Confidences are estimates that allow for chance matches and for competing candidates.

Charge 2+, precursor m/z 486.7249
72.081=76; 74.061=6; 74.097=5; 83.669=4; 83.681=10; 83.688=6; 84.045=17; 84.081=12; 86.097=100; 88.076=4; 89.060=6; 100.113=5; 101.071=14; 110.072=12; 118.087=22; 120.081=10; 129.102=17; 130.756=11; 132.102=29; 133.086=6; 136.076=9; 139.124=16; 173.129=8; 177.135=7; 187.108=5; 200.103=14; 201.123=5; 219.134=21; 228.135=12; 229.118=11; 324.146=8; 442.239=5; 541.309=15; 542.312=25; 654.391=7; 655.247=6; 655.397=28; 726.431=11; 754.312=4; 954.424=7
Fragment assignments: 72.081 Imm-V; 84.045 Imm-E-H2O; 86.097 Imm-L/I; 110.072 Imm-H; 132.102 y1; 187.108 VS internal; 201.123 y2-H2O; 219.134 y2; 324.146 b2; 655.247 b5; 754.312 b6
Sequences that fit:
#1 WHSEDVSL, 98%
PTMs: none; Molecular formula: C43H61N11O15; Calculated monoisotopic mass: 971.4349 Da; From protein: Beta-1,3-galactosyltransferase 6 (B3GALT6, Q96L58); Location: 238-245; Organism: Homo sapiens; Neutral mass: 971.435 Da

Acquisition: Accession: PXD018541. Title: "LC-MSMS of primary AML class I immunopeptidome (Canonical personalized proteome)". Source species: Homo sapiens. Recorded for this sample: material: leukemic blasts; clinical group: acute myeloid leukemia; extract: MHC class I peptides. No digest: the peptides were measured without adding a protease. MS instrument: Q Exactive HF.